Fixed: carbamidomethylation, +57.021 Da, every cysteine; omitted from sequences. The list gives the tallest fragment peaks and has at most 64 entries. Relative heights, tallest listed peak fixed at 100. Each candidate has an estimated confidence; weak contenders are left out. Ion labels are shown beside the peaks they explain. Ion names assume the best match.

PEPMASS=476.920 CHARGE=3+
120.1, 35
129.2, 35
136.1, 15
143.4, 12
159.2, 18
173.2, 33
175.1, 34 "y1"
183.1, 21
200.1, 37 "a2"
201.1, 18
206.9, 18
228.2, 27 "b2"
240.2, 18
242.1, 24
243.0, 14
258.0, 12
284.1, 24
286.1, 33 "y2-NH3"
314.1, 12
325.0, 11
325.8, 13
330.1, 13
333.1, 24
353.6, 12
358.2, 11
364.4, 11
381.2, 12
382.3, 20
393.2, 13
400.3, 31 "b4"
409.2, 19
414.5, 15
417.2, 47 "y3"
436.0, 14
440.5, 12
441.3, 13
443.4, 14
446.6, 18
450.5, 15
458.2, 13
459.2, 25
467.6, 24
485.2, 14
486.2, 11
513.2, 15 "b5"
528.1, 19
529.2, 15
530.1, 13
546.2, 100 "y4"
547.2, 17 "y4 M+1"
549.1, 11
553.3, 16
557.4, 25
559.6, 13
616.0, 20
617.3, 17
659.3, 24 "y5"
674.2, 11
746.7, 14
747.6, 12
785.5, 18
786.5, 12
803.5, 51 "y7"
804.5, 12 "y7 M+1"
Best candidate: NLDGLLGSLENQR
Estimated probability: 0.99
Calculated mass: 1427.7369 Da; Bonds covered: 8 of 12; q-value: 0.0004; Precursor neutral mass: 1427.738 Da; Residues the ladder does not order: N1-L2, D3-G4, G7-S8, N11-Q12

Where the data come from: Derived from Methylorubrum extorquens PA1. Conditions of this sample: strain: PA1; material: bacterial cells. Enzyme: trypsin. The instrument was Orbitrap Fusion, and the fragmentation method was HCD. Fragment masses are of low resolution, good to about 0.5 m/z.